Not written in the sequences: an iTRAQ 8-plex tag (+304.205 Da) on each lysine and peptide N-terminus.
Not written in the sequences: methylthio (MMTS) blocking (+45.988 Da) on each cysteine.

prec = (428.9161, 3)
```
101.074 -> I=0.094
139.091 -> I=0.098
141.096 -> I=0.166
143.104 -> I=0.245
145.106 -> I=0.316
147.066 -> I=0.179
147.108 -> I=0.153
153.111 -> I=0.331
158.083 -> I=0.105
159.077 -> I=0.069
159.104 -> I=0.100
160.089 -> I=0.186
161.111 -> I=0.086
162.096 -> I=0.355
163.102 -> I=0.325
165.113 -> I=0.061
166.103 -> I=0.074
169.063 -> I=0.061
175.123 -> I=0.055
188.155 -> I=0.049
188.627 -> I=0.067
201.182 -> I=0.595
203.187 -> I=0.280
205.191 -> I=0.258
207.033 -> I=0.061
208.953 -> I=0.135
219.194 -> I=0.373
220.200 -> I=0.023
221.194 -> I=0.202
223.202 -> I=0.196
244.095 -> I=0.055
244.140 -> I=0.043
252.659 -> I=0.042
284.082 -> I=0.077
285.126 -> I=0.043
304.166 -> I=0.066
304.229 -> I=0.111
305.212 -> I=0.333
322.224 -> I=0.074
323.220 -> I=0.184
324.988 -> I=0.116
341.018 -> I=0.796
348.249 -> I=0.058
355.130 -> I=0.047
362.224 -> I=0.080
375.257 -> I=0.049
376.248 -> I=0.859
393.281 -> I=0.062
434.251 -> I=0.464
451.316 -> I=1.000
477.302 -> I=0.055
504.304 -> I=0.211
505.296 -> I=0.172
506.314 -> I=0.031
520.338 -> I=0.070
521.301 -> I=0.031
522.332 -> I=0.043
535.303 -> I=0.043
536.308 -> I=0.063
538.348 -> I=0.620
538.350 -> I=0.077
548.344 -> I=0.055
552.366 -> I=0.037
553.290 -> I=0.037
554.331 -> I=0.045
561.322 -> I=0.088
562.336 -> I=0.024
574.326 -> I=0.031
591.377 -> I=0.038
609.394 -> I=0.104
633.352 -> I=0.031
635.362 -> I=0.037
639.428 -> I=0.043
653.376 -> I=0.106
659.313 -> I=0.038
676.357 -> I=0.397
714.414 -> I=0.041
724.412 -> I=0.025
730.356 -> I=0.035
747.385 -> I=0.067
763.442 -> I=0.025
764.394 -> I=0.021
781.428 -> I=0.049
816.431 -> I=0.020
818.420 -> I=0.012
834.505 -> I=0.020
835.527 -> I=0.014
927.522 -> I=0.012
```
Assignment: AQGDASK, probability 0.99
PTMs: only the fixed ones
Calculated monoisotopic mass: 1283.7295 Da
Precursor mass error: -2.3 ppm
Matched intensity: 27%
Bond coverage: 6 of 6
Protein: Filamin-B (FLNB, O75369)
Protein positions: 350-356
Protein's organism: Homo sapiens
Ions assigned:
ion	m/z
cleaved tag	305.212
a1	348.249
b1	376.248
y1	451.316
b2	504.304
y2-H2O	520.338
y2	538.350
b3	561.322
y3-H2O	591.377
y3	609.394
b4	676.357
y4	724.412
b5-NH3	730.356
b5	747.385
y5-NH3	764.394
y5	781.428
b6-H2O	816.431

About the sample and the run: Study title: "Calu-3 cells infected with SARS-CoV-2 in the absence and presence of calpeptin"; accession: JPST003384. This one is from Homo sapiens. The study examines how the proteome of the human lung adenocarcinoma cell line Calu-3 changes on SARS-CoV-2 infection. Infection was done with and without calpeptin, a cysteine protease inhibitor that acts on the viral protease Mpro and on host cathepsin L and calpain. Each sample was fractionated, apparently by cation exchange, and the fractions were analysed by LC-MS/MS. The sample: strain: Calu-3; material: cells. Peptides were produced with trypsin as the protease. Source instrument: TripleTOF 5600.